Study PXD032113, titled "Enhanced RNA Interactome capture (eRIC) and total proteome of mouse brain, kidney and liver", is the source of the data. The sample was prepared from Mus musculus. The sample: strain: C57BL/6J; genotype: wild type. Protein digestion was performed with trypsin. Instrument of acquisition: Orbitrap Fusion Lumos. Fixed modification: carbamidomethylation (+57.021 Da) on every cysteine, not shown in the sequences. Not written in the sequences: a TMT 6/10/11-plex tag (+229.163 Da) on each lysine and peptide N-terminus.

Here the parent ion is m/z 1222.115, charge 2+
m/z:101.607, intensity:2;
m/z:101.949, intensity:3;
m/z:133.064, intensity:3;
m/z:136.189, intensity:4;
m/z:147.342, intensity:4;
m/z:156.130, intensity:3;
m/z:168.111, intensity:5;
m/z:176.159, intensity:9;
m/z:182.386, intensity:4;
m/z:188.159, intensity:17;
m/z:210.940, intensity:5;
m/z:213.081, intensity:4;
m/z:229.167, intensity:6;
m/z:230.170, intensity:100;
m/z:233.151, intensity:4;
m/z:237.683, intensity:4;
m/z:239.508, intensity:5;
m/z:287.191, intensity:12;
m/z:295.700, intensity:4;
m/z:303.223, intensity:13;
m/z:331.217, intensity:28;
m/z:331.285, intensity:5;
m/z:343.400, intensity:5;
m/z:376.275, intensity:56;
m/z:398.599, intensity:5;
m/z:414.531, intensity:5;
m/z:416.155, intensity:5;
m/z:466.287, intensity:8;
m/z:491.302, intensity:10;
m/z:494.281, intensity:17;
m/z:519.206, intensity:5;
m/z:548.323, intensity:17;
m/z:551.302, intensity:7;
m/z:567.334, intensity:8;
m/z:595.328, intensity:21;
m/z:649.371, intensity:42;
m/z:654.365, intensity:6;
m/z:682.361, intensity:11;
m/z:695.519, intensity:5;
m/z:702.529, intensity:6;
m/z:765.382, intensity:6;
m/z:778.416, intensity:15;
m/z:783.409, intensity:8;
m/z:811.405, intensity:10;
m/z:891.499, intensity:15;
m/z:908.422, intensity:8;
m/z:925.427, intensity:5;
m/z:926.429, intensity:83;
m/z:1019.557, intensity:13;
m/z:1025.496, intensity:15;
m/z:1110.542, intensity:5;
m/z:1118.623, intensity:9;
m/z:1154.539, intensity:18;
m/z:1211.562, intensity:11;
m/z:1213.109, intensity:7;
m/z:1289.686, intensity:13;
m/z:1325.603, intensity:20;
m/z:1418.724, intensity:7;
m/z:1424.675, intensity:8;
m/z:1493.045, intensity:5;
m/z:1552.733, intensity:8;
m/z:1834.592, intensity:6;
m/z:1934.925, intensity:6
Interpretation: TYTSEDVEGNVQLETGDK
Conf.: 99%
Modified residues: only the fixed ones
Matched intensity: 78%
Cleavages seen: 17 of 17
Observed mass: 2442.215 Da
What each peak is:
230.170	tag ion
926.429	b6
376.275	y1
649.371	y4
331.217	b1
595.328	b3
1325.603	b10
1154.539	b8
494.281	b2
548.323	y3
1025.496	b7
891.499	y6
778.416	y5
1289.686	y10
1019.557	y7
303.223	a1
1211.562	b9
682.361	b4
491.302	y2
811.405	b5
1118.623	y8
783.409	a5
908.422	b6-H2O
1424.675	b11
567.334	a3
1552.733	b12
466.287	a2
1418.724	y11
1213.109	prec-H2O++
654.365	a4
1934.925	b16-H2O